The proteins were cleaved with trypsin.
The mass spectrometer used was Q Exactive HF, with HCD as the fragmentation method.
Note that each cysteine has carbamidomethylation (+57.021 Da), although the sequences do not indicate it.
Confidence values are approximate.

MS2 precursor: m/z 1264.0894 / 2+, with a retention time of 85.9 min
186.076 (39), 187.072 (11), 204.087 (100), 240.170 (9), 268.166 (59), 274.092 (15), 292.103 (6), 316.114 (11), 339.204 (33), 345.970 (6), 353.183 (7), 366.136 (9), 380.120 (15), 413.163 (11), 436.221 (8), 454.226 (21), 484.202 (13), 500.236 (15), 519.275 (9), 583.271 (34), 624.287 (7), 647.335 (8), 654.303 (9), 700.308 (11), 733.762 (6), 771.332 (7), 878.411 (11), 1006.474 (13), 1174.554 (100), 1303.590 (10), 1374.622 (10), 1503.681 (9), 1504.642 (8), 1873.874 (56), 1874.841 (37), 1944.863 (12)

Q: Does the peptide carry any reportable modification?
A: Nope.

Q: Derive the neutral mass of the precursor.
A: A neutral mass of 2526.164 Da follows from (m/z − 1.00728) × 2.

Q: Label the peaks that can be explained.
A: 519.275 y5; 647.335 y7 +GA; 878.411 y9 +CA; 1006.474 y11 +GA; 1174.554 y13 +PA; 1303.590 y14 +E; 1374.622 y15 +A; 1503.681 y16 +E; 1873.874 y20; 1944.863 y21 +A; 187.072 b2 +DA; 316.114 b3 +E; 413.163 b4 +P; 484.202 b5 +A; 583.271 b6 +V; 654.303 b7 +A; 268.166 PAV internal; 339.204 PAVA internal; 500.236 PSSVE internal

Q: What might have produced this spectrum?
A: DAEPAVAPSSVEAEPAGACAGATEAAK
ID confidence: high

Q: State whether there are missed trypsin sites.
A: None.

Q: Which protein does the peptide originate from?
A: CS domain-containing protein (NUDCD3, A0ABI7XQ63), residues 131 to 157.

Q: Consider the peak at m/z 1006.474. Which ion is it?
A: Peak m/z 1006.474 -> y11: the last 11 residues (GACAGATEAAK), charge 1+.

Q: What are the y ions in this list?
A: y5, y7, y9, y11, y13, y14, y15, y16, y20 and y21.